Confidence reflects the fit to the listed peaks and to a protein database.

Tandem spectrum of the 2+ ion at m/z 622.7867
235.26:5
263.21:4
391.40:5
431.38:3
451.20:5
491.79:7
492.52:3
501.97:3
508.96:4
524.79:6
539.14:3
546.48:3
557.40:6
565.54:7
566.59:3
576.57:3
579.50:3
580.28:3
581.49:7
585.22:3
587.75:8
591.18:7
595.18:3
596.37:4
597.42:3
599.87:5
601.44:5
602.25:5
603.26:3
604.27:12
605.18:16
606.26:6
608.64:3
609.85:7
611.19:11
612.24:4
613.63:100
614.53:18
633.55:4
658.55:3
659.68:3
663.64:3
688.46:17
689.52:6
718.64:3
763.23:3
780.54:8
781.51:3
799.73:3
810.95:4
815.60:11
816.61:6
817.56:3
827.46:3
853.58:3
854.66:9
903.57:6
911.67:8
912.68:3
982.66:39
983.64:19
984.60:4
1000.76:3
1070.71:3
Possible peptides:
  YVAMM(+15.99)ELSER (prob. 0.98)
Modified residues: oxidation on M5
Elemental formula: C52H85N13O18S2
Calculated mass: 1243.5577 Da
Precursor error: +0.9 ppm
Share of listed intensity explained: 43%
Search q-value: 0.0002
Stretches of unproven order: Y1-V2, E6-L7, S8-E9
Ions assigned:
235.26: a_2
263.21: b_2
391.40: y_3
613.63: p-H2O++
633.55: y_5
780.54: y_6
781.51: y_6 13C
854.66: b_7
911.67: y_7
912.68: y_7 13C
982.66: y_8
983.64: y_8 13C
1070.71: b_9

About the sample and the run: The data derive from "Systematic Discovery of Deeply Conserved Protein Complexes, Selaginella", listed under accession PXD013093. In terms of species, the sample is from Selaginella moellendorffii. Sample details: run type: fraction series; material: green tissue; extract: native protein extract, size exclusion chromatography; fraction: SEC fraction 12. Proteolysis was carried out with trypsin. Instrument = Orbitrap Fusion Lumos. Expect fragment mass errors of up to 0.5 m/z.